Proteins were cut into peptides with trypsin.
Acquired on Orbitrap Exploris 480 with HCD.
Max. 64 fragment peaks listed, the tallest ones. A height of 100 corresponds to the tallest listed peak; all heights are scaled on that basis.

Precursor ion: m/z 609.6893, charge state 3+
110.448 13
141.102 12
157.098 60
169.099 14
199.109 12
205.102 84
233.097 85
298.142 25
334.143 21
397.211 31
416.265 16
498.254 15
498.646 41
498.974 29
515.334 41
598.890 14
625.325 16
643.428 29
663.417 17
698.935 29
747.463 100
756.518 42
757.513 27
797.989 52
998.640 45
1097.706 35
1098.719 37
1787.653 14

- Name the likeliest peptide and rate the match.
  TMTPAEVVEIIKVAGLR
Match confidence: 99%

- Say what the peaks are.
  416.265 -> y4+ | 515.334 -> y5+ | 643.428 -> y6+ | 756.518 -> y7+ | 998.640 -> y9+ | 1097.706 -> y10+ | 598.890 -> y11++ | 663.417 -> y12++ | 698.935 -> y13++ | 747.463 -> y14++ | 498.646 -> y14+++ | 797.989 -> y15++ | 233.097 -> b2+ | 334.143 -> b3+ | 205.102 -> a2+ | 141.102 -> int(PA-CO) | 169.099 -> int(PA) | 199.109 -> int(TP) | 298.142 -> int(PAE) | 397.211 -> int(PAEV) | 625.325 -> int(PAEVVE)